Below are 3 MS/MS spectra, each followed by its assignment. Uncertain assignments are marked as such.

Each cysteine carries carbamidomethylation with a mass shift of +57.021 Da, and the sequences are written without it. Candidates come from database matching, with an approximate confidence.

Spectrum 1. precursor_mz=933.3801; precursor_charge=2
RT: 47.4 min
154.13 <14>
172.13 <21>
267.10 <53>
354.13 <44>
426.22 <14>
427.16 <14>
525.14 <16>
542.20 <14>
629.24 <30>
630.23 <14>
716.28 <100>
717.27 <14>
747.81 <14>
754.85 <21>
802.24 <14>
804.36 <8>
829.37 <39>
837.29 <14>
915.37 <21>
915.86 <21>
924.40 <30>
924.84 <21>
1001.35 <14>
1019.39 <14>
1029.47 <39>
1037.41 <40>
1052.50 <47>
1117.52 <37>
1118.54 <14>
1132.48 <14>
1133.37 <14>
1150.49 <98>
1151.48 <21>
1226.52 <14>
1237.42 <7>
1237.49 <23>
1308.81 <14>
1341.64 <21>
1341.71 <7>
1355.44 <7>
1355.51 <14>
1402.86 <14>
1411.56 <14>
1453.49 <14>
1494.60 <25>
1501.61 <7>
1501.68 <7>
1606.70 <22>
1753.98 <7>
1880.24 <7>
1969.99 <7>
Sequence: DNNT(ph)PSQSIISSSTSTM(ox)
Chance of being right: 0.99
Share of listed intensity explained: 58% | Measured neutral mass: 1864.746 Da
Fragment annotation: 267.10 [y2] | 354.13 [y3] | 427.16 [b4-H3PO4] | 525.14 [b4] | 629.24 [y6] | 716.28 [y7] | 829.37 [y8] | 837.29 [b7] | 1019.39 [b9-H2O] | 1029.47 [y10] | 1037.41 [b9] | 1052.50 [b10-H3PO4] | 1132.48 [b10-H2O] | 1150.49 [b10] | 1237.49 [b11] | 1341.64 [y13] | 1411.56 [b13] | 1494.60 [b14-H2O] | 1501.68 [b15-H3PO4]

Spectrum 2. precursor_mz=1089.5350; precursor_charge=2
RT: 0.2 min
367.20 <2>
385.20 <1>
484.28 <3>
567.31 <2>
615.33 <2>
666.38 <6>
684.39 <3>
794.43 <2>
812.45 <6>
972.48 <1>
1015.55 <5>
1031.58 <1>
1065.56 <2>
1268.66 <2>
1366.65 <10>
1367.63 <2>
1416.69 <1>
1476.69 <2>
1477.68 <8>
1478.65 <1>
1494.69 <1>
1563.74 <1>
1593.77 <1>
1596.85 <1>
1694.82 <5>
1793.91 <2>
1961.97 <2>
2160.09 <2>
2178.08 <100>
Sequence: SPTVVTVQPSS(ph)PRFPISTPT
Chance of being right: 0.75
Not ruled out: SPTVVTVQPS(ph)SPRFPISTPT - 0.15
Measured neutral mass: 2177.055 Da
Fragment annotation (best match): 367.20 [b4-H2O] | 385.20 [b4] | 484.28 [b5] | 567.31 [b6-H2O] | 615.33 [y6] | 666.38 [b7-H2O] | 684.39 [b7] | 794.43 [b8-H2O] | 812.45 [b8] | 972.48 [b18-H2O++] | 1015.55 [y9] | 1065.56 [b11-H3PO4] | 1268.66 [y12-H3PO4] | 1366.65 [y12] | 1416.69 [b13] | 1476.69 [y13-H2O] | 1477.68 [y13-NH3] | 1494.69 [y13] | 1563.74 [b14] | 1593.77 [y14] | 1596.85 [y15-H3PO4] | 1694.82 [y15] | 1793.91 [y16] | 1961.97 [b18] | 2178.08 [prec]

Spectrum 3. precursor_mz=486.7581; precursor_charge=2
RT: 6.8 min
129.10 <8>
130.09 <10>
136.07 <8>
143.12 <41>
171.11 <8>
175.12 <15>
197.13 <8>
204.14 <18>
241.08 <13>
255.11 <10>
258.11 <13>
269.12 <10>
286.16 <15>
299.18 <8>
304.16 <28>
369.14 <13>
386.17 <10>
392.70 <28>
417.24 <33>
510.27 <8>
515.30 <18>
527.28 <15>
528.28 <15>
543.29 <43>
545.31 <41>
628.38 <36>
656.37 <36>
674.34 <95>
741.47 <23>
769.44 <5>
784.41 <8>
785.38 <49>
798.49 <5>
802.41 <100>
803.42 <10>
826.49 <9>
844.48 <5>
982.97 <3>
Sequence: GIQEQLER
Chance of being right: 0.99
Share of listed intensity explained: 61% | Measured neutral mass: 971.502 Da
Fragment annotation: 143.12 [a2] | 171.11 [b2] | 175.12 [y1] | 258.11 [int QE] | 286.16 [y2-H2O] | 304.16 [y2] | 392.70 [y6-H2O++] | 417.24 [y3] | 527.28 [y4-H2O] | 528.28 [y4-NH3] | 545.31 [y4] | 674.34 [y5] | 784.41 [y6-H2O] | 785.38 [y6-NH3] | 802.41 [y6]

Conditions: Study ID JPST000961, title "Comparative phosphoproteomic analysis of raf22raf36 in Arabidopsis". The biological material was derived from Arabidopsis thaliana. Enzymatic digestion was performed using trypsin. MS used: TripleTOF 5600.